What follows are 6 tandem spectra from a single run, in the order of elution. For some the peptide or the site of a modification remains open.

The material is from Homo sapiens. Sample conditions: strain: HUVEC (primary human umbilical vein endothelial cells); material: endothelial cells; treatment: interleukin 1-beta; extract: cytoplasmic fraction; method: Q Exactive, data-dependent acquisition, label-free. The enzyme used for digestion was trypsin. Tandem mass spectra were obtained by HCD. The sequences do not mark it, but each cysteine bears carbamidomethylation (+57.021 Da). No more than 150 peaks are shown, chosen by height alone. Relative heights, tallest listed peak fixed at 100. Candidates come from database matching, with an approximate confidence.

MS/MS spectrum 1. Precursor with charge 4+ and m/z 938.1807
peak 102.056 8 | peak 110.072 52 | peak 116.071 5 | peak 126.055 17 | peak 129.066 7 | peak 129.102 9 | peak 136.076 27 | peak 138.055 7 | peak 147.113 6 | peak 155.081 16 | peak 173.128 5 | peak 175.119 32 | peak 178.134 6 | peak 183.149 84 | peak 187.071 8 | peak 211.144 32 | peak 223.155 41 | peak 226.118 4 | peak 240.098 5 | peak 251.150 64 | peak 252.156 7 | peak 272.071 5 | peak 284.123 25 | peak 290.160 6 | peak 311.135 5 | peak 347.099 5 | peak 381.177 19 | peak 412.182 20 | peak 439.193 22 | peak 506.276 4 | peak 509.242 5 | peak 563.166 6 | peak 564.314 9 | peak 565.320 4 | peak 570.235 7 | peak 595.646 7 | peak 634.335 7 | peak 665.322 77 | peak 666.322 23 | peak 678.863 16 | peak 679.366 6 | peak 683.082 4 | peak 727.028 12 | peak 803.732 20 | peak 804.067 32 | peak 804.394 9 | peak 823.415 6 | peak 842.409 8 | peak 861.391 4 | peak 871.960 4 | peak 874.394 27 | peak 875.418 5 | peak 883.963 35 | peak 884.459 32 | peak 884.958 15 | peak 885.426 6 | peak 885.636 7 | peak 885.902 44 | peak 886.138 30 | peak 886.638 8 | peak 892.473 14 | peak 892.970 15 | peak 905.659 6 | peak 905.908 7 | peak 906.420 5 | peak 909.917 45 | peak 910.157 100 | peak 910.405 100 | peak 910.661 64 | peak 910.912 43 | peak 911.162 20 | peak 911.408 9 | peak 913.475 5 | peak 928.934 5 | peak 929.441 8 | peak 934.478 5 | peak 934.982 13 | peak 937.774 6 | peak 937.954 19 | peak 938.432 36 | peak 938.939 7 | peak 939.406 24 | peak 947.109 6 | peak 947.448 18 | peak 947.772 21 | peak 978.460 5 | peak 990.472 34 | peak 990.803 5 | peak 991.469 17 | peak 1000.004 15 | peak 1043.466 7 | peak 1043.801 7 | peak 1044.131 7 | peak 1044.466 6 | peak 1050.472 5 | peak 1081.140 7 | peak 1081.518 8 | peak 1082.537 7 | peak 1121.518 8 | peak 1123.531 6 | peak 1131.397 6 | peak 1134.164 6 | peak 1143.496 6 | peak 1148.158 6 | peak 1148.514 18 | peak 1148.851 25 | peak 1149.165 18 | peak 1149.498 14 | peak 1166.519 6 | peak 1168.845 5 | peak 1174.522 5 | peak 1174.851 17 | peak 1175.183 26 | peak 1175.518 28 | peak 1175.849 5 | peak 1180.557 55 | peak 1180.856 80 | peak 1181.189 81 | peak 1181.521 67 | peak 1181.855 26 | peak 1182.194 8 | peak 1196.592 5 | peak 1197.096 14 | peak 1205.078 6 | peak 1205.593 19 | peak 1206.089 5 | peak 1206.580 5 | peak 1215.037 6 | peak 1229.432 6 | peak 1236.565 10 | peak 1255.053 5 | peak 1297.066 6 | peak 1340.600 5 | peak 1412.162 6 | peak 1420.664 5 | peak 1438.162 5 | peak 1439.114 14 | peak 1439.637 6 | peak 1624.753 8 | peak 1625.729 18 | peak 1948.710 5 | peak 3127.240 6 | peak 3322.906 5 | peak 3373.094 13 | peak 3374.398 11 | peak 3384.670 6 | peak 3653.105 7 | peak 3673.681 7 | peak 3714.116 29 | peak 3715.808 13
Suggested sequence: LPPGEQCEGEEDTEYMTPSSRPLRPLDTSQSSR
Conf.: 90%
Protein match: E3 ubiquitin-protein ligase CBL (CBL, P22681)
Protein's organism: Homo sapiens
Ions assigned: [(102.056, "imm(E)"), (136.076, "imm(Y)"), (175.119, "y1"), (183.149, "a2"), (211.144, "b2"), (284.123, "internal PGE"), (347.099, "internal CEG"), (381.177, "internal PPGE"), (412.182, "internal PGEQ"), (665.322, "y6"), (666.322, "y6+i"), (678.863, "y12^2"), (679.366, "y12^2+i"), (727.028, "y19^3"), (803.732, "y21^3"), (804.067, "y21^3+i"), (875.418, "y8-H2O"), (883.963, "y16-NH3^2"), (884.459, "y16-NH3^2+i"), (884.958, "y16-NH3^2+2i"), (892.473, "y16^2"), (892.970, "y16^2+i"), (934.478, "y17-NH3^2"), (947.109, "y25^3"), (947.448, "y25^3+i"), (1000.004, "y18-NH3^2"), (1043.466, "y27^3"), (1043.801, "y27^3+i"), (1044.131, "y27^3+2i"), (1044.466, "y27^3+3i")]

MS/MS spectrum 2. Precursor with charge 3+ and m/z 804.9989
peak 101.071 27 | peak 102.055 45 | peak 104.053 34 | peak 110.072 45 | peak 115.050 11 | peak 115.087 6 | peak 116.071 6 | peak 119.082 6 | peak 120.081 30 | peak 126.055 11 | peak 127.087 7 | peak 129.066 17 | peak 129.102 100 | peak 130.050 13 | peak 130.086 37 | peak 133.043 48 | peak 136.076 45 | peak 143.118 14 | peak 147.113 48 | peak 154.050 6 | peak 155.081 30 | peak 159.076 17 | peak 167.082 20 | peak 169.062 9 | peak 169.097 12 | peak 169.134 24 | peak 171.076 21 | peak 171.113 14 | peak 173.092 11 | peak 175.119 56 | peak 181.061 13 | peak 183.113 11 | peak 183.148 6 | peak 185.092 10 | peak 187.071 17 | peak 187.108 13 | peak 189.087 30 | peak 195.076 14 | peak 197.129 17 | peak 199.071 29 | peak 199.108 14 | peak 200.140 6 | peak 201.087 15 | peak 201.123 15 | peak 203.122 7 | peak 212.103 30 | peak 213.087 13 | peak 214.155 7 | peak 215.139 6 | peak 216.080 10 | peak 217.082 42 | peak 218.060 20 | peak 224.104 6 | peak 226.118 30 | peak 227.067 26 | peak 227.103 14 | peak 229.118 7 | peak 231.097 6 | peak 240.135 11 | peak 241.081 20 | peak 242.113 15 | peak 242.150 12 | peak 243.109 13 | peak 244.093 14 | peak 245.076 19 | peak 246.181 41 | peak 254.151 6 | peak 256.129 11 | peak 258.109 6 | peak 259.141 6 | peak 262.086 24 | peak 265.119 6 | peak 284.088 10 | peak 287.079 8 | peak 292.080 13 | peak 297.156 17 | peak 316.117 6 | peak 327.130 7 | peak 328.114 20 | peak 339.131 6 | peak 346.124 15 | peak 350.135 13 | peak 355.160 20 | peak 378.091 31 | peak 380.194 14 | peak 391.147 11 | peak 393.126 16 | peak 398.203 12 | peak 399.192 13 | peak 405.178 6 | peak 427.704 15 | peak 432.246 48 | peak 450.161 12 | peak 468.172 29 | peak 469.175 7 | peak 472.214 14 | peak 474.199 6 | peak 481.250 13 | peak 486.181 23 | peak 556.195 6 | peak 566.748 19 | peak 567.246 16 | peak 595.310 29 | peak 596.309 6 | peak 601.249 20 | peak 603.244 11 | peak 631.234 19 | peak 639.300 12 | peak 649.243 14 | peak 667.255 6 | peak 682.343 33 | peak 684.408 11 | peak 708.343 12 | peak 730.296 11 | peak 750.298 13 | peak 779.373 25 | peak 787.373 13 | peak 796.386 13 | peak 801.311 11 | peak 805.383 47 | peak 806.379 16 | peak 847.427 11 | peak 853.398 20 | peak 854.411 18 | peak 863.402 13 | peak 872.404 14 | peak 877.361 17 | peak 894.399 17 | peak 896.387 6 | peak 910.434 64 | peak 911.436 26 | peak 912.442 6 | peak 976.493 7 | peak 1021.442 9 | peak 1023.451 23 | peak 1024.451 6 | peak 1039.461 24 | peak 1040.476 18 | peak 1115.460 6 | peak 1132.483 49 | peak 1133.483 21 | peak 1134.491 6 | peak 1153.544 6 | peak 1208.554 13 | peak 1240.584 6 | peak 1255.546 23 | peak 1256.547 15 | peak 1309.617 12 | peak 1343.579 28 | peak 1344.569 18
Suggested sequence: EDTGTYTCMVSEEGGNSYGEVK
Conf.: 99%
Protein match: Junctional adhesion molecule A (F11R, Q9Y624)
Protein's organism: Homo sapiens
Ions assigned: [(102.055, "a1"), (104.053, "imm(M)"), (129.102, "y1-H2O"), (130.086, "y1-NH3"), (133.043, "imm(C(cam))"), (136.076, "imm(Y)"), (147.113, "y1"), (217.082, "a2"), (227.067, "b2-H2O"), (244.093, "internal EGG"), (245.076, "b2"), (246.181, "y2"), (316.117, "internal EEG"), (328.114, "b3-H2O"), (346.124, "b3"), (350.135, "internal YGE"), (391.147, "internal CMV"), (393.126, "internal TCM"), (432.246, "y4"), (486.181, "b5-H2O"), (595.310, "y5"), (596.309, "y5+i"), (649.243, "b6-H2O"), (667.255, "b6"), (682.343, "y6"), (750.298, "b7-H2O"), (796.386, "y7"), (853.398, "y8"), (910.434, "y9"), (911.436, "y9+i"), (912.442, "y9+2i"), (1039.461, "y10"), (1255.546, "y12"), (1256.547, "y12+i")]

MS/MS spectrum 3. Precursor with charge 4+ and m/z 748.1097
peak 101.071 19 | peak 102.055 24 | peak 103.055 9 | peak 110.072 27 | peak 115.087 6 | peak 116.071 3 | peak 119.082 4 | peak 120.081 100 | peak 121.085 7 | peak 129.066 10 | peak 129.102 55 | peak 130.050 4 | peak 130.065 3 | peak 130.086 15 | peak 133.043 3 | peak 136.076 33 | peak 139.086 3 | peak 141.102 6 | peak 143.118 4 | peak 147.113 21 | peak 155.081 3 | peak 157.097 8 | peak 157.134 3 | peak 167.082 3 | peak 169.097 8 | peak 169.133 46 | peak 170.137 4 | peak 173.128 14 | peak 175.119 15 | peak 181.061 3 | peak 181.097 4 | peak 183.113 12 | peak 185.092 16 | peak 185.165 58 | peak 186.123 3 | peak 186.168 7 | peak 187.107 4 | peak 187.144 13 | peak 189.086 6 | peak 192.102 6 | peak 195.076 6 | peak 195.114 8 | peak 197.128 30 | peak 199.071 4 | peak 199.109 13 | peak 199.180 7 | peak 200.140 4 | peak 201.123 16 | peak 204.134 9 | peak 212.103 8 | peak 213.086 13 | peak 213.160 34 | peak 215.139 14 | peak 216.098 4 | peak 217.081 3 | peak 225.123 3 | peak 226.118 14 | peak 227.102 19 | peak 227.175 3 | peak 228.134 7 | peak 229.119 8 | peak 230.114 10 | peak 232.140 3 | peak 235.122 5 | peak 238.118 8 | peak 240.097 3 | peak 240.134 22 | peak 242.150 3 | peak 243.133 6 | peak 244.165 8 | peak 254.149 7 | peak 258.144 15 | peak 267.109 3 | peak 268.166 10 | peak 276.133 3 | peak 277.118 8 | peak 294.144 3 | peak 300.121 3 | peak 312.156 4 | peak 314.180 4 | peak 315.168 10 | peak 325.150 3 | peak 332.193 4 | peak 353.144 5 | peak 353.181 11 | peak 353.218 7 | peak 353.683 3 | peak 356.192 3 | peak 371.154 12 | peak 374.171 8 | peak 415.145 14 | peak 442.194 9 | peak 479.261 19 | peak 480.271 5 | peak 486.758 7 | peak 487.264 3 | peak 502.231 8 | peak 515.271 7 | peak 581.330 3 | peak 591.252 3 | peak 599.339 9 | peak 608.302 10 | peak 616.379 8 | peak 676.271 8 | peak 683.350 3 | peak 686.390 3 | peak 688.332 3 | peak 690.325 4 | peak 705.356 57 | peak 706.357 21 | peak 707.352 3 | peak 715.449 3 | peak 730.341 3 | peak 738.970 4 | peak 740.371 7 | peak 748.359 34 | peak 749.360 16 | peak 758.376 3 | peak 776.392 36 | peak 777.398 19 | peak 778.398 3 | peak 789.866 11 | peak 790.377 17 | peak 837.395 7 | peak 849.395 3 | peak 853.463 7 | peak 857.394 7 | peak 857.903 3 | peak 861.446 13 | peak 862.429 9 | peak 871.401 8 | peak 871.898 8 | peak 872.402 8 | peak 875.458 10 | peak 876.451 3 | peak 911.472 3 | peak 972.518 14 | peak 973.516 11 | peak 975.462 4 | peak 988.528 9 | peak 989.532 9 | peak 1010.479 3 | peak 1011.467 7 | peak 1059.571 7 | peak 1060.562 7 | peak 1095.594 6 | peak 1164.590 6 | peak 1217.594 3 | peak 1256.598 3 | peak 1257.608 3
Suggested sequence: VIEKEIDAEHPSDDYFEPVAPEFQGK
Conf.: 99%
Protein match: ATP-binding cassette sub-family A member 6 (ABCA6, Q8N139)
Protein's organism: Homo sapiens
Ions assigned: [(101.071, "imm(Q)"), (102.055, "imm(E)"), (110.072, "imm(H)"), (120.081, "imm(F)"), (121.085, "imm(F)+i"), (129.102, "y1-H2O"), (130.086, "y1-NH3"), (136.076, "imm(Y)"), (141.102, "internal AP-CO"), (147.113, "y1"), (157.097, "internal PS-CO"), (167.082, "internal PS-H2O"), (169.097, "internal AP"), (169.133, "internal PV-CO"), (170.137, "internal PV-CO+i"), (185.092, "internal PS"), (185.165, "a2"), (186.123, "y2-H2O"), (186.168, "a2+i"), (187.107, "y2-NH3"), (197.128, "internal PV"), (199.109, "internal EP-CO"), (201.123, "internal ID-CO"), (204.134, "y2"), (213.160, "b2"), (215.139, "internal IE-CO"), (225.123, "internal IE-H2O"), (227.102, "internal EP"), (229.119, "internal ID"), (240.134, "y4^2"), (243.133, "internal IE"), (258.144, "internal EK"), (267.109, "internal EH"), (268.166, "internal PVA"), (276.133, "internal FQ"), (277.118, "internal FE"), (300.121, "internal PSD"), (314.180, "y3-H2O"), (315.168, "y3-NH3"), (332.193, "y3"), (353.181, "y6^2"), (353.683, "y6^2+i"), (374.171, "internal FEP"), (415.145, "internal PSDD"), (479.261, "y4"), (486.758, "y9^2"), (487.264, "y9^2+i"), (502.231, "internal PEFQ"), (581.330, "b5-H2O"), (599.339, "b5"), (608.302, "y5"), (688.332, "y6-NH3"), (705.356, "y6"), (706.357, "y6+i"), (758.376, "y7-H2O"), (776.392, "y7"), (777.398, "y7+i"), (778.398, "y7+2i"), (789.866, "b14^2"), (871.401, "b15^2"), (871.898, "b15^2+i"), (872.402, "b15^2+2i"), (875.458, "y8"), (972.518, "y9"), (973.516, "y9+i"), (1164.590, "b10")]

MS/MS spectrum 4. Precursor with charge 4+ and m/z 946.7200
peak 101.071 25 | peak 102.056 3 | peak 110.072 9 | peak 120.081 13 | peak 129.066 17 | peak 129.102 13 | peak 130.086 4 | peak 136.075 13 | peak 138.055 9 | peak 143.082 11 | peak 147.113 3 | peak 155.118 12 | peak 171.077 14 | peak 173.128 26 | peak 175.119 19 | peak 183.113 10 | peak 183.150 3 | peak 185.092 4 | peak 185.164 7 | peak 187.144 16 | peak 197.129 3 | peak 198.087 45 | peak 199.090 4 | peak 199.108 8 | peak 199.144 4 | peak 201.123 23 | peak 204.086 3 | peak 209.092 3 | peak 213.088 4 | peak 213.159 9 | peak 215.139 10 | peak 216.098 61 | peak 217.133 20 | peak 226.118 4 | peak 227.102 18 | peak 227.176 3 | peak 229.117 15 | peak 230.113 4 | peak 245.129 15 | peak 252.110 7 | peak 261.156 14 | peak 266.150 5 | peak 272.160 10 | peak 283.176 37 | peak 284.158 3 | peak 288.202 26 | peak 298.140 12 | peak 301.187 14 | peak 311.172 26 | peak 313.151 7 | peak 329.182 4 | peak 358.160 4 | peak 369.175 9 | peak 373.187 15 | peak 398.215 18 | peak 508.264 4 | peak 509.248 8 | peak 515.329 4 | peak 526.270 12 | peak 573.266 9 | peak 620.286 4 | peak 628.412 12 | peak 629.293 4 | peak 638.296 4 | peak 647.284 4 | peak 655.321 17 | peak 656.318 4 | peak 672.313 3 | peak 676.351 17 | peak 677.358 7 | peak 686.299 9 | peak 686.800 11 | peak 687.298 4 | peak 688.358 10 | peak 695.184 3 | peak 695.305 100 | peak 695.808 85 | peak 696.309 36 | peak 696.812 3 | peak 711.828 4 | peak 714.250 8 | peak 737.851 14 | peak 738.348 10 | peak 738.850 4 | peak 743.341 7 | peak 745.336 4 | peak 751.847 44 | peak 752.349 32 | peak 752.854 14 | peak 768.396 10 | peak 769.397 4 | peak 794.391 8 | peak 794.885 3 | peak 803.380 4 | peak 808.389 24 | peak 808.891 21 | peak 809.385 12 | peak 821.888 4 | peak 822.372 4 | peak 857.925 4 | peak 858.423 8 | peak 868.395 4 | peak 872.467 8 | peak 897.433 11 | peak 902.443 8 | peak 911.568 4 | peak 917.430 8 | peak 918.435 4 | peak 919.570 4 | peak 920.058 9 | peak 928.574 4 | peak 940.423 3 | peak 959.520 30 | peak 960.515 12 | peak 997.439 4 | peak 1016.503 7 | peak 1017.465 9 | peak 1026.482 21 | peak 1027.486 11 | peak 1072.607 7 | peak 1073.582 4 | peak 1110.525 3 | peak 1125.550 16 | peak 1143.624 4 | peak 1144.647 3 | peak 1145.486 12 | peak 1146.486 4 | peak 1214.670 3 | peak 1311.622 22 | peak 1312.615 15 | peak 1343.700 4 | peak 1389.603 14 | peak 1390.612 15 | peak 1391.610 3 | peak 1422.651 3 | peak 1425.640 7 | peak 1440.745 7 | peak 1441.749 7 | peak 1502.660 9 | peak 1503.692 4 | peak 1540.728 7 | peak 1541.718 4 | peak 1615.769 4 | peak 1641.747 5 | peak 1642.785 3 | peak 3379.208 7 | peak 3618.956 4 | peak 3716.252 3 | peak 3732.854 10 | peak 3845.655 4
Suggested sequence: GASIPFQFRPENEEDILVVTTQGEVEEIEQHNK via the M+1 peak
Conf.: 80%
Other possibilities: other (20%)
Ions assigned: [(101.071, "a2"), (102.056, "imm(E)"), (110.072, "imm(H)"), (120.081, "imm(F)"), (129.066, "b2"), (129.102, "y1-H2O"), (130.086, "y1-NH3"), (147.113, "y1"), (198.087, "b3-H2O"), (199.090, "b3-H2O+i"), (216.098, "b3"), (261.156, "y2"), (272.160, "internal ASI"), (301.187, "a4"), (311.172, "b4-H2O"), (329.182, "b4"), (358.160, "internal EDI"), (373.187, "internal PFQ"), (398.215, "y3"), (508.264, "y4-H2O"), (509.248, "y4-NH3"), (526.270, "y4"), (638.296, "y5-NH3"), (655.321, "y5"), (656.318, "y5+i"), (711.828, "y12-NH3^2"), (768.396, "y6"), (769.397, "y6+i"), (897.433, "y7"), (1026.482, "y8"), (1027.486, "y8+i"), (1125.550, "y9"), (1311.622, "y11"), (1312.615, "y11+i"), (1422.651, "y12-NH3"), (1540.728, "y13"), (1541.718, "y13+i"), (1641.747, "y14")]

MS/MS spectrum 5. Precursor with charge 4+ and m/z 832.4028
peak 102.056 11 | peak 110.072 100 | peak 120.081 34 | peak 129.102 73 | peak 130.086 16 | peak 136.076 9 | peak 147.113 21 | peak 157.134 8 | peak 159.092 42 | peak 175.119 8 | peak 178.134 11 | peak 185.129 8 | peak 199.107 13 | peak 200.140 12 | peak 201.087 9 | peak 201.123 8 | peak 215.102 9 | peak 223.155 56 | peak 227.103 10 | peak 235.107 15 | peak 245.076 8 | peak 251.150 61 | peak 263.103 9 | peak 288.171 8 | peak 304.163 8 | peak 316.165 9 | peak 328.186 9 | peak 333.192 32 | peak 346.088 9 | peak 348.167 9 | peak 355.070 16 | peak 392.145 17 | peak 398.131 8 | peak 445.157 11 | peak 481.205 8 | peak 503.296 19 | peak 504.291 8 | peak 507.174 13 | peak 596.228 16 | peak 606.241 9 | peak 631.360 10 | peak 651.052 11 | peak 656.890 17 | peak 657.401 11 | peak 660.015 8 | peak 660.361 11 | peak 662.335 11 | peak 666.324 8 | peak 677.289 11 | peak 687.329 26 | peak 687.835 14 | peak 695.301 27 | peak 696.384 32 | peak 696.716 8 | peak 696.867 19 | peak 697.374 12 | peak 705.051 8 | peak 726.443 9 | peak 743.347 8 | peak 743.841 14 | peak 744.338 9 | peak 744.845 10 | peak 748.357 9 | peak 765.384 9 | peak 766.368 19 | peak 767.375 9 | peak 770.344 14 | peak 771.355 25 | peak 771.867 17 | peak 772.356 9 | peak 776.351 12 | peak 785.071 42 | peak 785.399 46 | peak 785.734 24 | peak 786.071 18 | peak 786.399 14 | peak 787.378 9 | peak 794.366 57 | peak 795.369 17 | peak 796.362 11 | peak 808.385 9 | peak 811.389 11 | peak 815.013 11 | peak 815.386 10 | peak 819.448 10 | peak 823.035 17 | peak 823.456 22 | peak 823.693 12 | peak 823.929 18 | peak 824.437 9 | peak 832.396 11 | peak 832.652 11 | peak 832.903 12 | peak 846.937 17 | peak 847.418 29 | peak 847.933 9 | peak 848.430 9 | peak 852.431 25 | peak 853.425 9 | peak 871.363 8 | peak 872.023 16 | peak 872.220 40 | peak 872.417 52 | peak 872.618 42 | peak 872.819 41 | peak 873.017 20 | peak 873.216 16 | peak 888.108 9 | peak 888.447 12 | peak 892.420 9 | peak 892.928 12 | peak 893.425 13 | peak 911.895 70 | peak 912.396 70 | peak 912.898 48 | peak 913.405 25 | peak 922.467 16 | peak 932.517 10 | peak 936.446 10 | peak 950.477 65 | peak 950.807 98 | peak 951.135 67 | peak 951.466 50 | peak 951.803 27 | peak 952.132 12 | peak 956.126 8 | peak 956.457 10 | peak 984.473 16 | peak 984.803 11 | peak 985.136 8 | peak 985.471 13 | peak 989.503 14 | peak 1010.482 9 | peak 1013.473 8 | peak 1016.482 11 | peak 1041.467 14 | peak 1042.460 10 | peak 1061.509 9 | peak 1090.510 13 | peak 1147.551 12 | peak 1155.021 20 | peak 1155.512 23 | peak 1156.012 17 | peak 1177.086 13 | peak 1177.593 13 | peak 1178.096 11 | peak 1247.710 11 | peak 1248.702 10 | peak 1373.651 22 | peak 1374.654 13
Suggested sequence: HLN[Deamidated]DDVVKIDFEDVIAEPEGTHSFDGIWK
Conf.: 99%
Protein match: Caveolin-1 (CAV1, Q03135)
Protein's organism: Homo sapiens
Ions assigned: [(102.056, "imm(E)"), (110.072, "imm(H)"), (120.081, "imm(F)"), (129.102, "y1-H2O"), (130.086, "y1-NH3"), (147.113, "y1"), (159.092, "imm(W)"), (223.155, "a2"), (251.150, "b2"), (316.165, "y2-NH3"), (328.186, "internal DVI"), (333.192, "y2"), (346.088, "internal N[Deamidated]DD"), (348.167, "b3-H2O"), (392.145, "internal DFE"), (445.157, "internal N[Deamidated]DDV"), (481.205, "b4"), (503.296, "y4"), (507.174, "internal DFED"), (596.228, "b5"), (677.289, "b6-H2O"), (687.329, "y12^2"), (687.835, "y12^2+i"), (695.301, "b6"), (743.347, "y13-NH3^2"), (748.357, "y6-NH3"), (765.384, "y6"), (766.368, "a7"), (767.375, "a7+i"), (771.355, "b13^2"), (776.351, "b7-H2O"), (787.378, "y14^2"), (794.366, "b7"), (795.369, "b7+i"), (832.396, "prec^4"), (832.652, "prec^4+i"), (832.903, "prec^4+2i"), (852.431, "y7"), (922.467, "b8"), (989.503, "y8"), (1090.510, "y9"), (1147.551, "y10"), (1373.651, "y12"), (1374.654, "y12+i")]

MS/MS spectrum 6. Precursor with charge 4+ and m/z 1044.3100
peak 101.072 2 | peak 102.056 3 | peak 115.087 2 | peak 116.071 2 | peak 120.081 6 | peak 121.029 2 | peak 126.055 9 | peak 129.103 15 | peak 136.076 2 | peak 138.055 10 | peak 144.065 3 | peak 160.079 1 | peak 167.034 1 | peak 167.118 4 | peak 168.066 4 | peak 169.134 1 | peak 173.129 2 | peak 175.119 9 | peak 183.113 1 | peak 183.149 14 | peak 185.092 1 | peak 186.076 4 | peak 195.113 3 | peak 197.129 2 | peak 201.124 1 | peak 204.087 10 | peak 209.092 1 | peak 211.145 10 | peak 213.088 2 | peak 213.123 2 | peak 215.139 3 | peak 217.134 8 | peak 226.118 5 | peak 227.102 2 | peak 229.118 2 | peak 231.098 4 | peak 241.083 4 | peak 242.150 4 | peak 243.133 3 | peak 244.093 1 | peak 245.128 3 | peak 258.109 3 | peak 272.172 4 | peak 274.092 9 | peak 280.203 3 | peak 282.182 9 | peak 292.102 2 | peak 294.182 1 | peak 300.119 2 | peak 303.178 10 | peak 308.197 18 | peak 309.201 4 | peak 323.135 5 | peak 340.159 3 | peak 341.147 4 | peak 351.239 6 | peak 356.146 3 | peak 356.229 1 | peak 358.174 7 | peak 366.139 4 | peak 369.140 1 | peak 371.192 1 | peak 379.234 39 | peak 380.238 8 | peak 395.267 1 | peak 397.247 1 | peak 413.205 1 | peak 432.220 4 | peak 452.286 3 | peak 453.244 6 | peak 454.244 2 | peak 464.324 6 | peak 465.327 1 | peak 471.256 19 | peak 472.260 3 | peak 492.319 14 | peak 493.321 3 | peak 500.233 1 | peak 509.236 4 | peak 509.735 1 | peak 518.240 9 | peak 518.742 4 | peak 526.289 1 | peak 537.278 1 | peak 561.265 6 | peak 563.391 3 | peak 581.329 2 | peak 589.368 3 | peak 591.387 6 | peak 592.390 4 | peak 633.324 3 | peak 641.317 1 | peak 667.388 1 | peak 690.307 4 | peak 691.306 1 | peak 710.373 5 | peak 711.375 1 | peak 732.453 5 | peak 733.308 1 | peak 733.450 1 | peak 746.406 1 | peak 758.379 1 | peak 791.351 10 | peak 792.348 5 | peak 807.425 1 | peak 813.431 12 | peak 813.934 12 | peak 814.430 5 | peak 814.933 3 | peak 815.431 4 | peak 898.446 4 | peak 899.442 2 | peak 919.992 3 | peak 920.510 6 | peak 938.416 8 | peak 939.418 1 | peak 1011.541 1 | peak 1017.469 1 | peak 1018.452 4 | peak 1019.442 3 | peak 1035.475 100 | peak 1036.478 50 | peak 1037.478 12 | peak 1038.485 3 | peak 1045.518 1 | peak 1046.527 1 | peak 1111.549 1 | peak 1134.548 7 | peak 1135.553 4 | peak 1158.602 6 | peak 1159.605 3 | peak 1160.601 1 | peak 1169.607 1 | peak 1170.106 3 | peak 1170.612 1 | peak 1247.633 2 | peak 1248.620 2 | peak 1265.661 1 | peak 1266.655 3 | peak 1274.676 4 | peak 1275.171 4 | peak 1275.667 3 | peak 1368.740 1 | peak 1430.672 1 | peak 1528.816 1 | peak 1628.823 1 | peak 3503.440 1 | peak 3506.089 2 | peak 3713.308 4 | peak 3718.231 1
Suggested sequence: DNKIPSDLLDKEFLPILQEEPLPPLALVPFTEEEQR via the M+1 peak
Conf.: 90%
Protein match: GRB10-interacting GYF protein 2 (GIGYF2, Q6Y7W6)
Protein's organism: Homo sapiens
Ions assigned: [(101.072, "imm(Q)"), (102.056, "imm(E)"), (120.081, "imm(F)"), (167.118, "internal PP-CO"), (169.134, "internal VP-CO"), (175.119, "y1"), (183.149, "internal IP-CO"), (185.092, "internal PS"), (195.113, "internal PP"), (197.129, "internal VP"), (201.124, "internal DL-CO"), (209.092, "internal EP-H2O"), (211.145, "internal IP"), (213.088, "internal TE-H2O"), (217.134, "internal PF-CO"), (227.102, "internal EP"), (229.118, "internal DL"), (231.098, "internal TE"), (242.150, "internal LQ"), (245.128, "internal PF"), (258.109, "internal QE"), (282.182, "internal PLA"), (300.119, "internal PSD"), (303.178, "y2"), (308.197, "internal PLP"), (309.201, "internal PLP+i"), (340.159, "b3-H2O"), (341.147, "b3-NH3"), (356.146, "internal EEP"), (356.229, "internal NKI"), (358.174, "b3"), (371.192, "internal LQE"), (379.234, "internal PPLA"), (380.238, "internal PPLA+i"), (395.267, "internal PLAL"), (413.205, "internal IPSD"), (432.220, "y3"), (452.286, "internal PILQ"), (453.244, "b4-H2O"), (454.244, "b4-H2O+i"), (471.256, "b4"), (472.260, "b4+i"), (492.319, "internal PPLAL"), (493.321, "internal PPLAL+i"), (500.233, "internal LQEE"), (509.236, "y8-H2O^2"), (509.735, "y8-H2O^2+i"), (518.240, "y8^2"), (518.742, "y8^2+i"), (526.289, "internal PSDLL"), (561.265, "y4"), (581.329, "internal PILQE"), (589.368, "internal PLPPLA"), (591.387, "internal PPLALV"), (592.390, "internal PPLALV+i"), (641.317, "internal PSDLLD"), (690.307, "y5"), (691.306, "y5+i"), (710.373, "internal PILQEE"), (711.375, "internal PILQEE+i"), (733.308, "internal PFTEEE"), (758.379, "b13^2"), (791.351, "y6"), (792.348, "y6+i"), (813.431, "y14^2"), (813.934, "y14^2+i"), (814.430, "y14^2+2i"), (814.933, "y14^2+3i"), (919.992, "b16^2"), (938.416, "y7"), (939.418, "y7+i"), (1017.469, "y8-H2O"), (1018.452, "y8-NH3"), (1035.475, "y8"), (1036.478, "y8+i"), (1037.478, "y8+2i"), (1038.485, "y8+3i"), (1111.549, "b10"), (1134.548, "y9"), (1135.553, "y9+i"), (1169.607, "b20^2"), (1170.106, "b20^2+i"), (1170.612, "b20^2+2i"), (1247.633, "y10"), (1265.661, "b22-H2O^2"), (1274.676, "b22^2"), (1275.171, "b22^2+i"), (1275.667, "b22^2+2i"), (1528.816, "y13"), (1628.823, "b14")]